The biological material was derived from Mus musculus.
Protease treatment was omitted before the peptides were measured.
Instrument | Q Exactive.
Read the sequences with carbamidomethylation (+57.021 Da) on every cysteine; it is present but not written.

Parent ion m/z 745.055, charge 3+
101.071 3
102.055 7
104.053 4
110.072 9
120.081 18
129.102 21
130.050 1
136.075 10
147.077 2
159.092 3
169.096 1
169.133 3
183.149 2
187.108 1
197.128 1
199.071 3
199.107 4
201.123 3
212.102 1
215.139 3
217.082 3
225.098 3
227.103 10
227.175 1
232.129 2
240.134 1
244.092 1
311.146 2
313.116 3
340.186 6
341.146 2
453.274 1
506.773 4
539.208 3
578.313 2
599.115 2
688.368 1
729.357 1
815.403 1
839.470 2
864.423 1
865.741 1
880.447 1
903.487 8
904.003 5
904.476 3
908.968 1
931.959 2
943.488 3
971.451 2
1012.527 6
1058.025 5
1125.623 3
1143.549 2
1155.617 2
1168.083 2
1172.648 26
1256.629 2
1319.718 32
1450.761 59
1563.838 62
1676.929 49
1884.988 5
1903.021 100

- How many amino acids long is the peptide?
  19 residues long.

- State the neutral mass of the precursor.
  In daltons, 2232.143, from (m/z − 1.00728) × 3.

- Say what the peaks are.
  1903.021 y16
1563.838 y13
1450.761 y12
1676.929 y14
1319.718 y11
1172.648 y10
120.081 F immonium
136.075 Y immonium
227.103 internal-PE
903.487 y15++
102.055 a1
340.186 internal-PEL
1884.988 y16-H2O
104.053 M immonium
199.107 internal-PE-CO
199.071 b2-H2O
539.208 b5-H2O
101.071 Q immonium
217.082 b2
313.116 b3-H2O
147.077 y1
578.313 y10-NH3++
341.146 internal-NPE
1155.617 y10-NH3
130.050 y1-NH3
187.108 internal-SV
212.102 internal-NP
169.096 internal-SV-H2O
227.175 internal-LL

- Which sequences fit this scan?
  ESNPELLMFPSVYPGLRRQ
Posterior probability: 99%
Close rivals: n/a

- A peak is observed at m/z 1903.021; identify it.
  The signal at m/z 1903.021 is annotated y16: the last 16 residues (PELLMFPSVYPGLRRQ), charge 1+.

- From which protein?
  Cadherin-1 (Cdh1, P09803), residues 136 to 154.